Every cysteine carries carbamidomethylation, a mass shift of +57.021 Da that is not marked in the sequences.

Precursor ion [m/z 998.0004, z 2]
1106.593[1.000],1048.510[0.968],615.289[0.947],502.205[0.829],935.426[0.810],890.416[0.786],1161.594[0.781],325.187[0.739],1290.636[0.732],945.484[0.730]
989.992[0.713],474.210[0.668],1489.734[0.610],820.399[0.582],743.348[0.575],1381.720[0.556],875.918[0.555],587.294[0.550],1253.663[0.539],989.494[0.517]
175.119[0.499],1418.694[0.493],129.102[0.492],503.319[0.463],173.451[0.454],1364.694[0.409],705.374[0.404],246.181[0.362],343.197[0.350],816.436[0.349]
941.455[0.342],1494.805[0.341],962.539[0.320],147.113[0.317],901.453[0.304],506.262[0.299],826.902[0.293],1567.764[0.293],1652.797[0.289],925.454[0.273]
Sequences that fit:
1. ITQYAQELLDDCEKLR: very strong
Mass error: +4.2 ppm; Share of listed intensity explained: 35%; Bond coverage: 10 of 15; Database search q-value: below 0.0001; Observed mass: 1993.986 Da; Stretches of unproven order: T2-Q3, Q6-E7, C12-L15
Annotated peaks: y1 = 175.119, b3-H2O = 325.187, b3 = 343.197, b4 = 506.262, y5 = 705.374, y6 = 820.399, y13++ = 826.902, y7 = 935.426, y15++ = 941.455, y8 = 1048.510, y9 = 1161.594, y11 = 1418.694, y12 = 1489.734, y13 = 1652.797

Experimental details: Organisms in this study: Sulfurospirillum multivorans and Sulfurospirillum cavolei NBRC 109482. The peptides result from digestion with trypsin. Which instrument and fragmentation? Orbitrap Fusion and HCD.